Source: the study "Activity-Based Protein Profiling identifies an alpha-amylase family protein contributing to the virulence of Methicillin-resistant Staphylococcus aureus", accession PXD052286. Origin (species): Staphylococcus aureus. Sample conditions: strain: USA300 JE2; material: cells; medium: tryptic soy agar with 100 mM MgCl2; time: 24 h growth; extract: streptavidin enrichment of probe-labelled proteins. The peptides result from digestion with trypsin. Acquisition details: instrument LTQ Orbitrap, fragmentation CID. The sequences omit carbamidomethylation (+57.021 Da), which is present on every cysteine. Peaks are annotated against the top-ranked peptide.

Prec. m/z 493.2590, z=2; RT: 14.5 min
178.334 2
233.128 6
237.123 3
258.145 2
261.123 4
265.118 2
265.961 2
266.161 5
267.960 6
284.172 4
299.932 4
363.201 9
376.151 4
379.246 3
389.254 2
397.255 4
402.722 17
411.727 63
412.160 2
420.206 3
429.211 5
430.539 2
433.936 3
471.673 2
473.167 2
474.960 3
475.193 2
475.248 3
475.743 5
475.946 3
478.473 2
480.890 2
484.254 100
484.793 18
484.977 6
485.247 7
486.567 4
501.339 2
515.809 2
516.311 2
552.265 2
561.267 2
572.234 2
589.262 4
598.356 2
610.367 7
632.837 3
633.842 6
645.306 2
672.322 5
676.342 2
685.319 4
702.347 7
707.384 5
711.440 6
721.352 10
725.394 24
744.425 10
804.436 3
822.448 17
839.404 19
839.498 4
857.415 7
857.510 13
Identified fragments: 284.17 [y2+], 397.26 [y3+], 610.37 [y5+], 725.39 [y6+], 363.20 [y6++], 822.45 [y7+], 411.73 [y7++], 261.12 [b2+], 376.15 [b3+], 589.26 [b5+], 702.35 [b6+], 839.40 [b7+], 420.21 [b7++], 266.16 [y2-H2O+], 379.25 [y3-H2O+], 707.38 [y6-H2O+], 804.44 [y7-H2O+], 402.72 [y7-H2O++], 473.17 [b4-NH3+], 572.23 [b5-NH3+], 685.32 [b6-NH3+], 233.13 [a2+], 561.27 [a5+], 484.25 [precursor-H2O++], 676.34 [PDNVIH internal]
Peptide call: YPDNVIHK, probability 99%
Mods: none
Calculated monoisotopic mass: 984.5029 Da
Precursor mass error: +0.6 ppm
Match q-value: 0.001
Cleavage: one end was not made by the enzyme